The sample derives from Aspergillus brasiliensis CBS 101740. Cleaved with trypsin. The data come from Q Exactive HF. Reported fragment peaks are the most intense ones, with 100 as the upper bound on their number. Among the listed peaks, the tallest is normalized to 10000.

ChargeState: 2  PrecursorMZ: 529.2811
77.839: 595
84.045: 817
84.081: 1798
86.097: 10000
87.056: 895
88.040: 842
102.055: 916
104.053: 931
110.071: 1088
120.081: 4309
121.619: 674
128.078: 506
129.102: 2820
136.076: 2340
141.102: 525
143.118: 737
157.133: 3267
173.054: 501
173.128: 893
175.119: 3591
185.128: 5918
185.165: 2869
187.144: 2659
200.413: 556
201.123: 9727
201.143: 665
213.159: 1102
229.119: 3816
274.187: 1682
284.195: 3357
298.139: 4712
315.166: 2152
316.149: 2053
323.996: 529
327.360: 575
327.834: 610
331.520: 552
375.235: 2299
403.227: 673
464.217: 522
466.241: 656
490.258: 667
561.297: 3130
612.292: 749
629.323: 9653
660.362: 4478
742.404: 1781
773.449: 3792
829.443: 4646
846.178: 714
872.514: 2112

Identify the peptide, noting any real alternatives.
#1 DLSLPEEVR	very strong

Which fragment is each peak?
84.05  imm E-H2O
86.10  imm L/I
88.04  a1
102.06  imm E
175.12  y1
201.12  a2
229.12  b2
274.19  y2
298.14  b3-H2O
315.17  y5^2
316.15  b3
403.23  y3
612.29  y5-NH3
629.32  y5
742.40  y6
829.44  y7
Probably mixed in: ALVIVADSIR (2+, m/z 528.82): b2 185.13, b3 284.20, y3 375.24, y4 490.26, y5 561.30, y6 660.36, y7 773.45, y8 872.51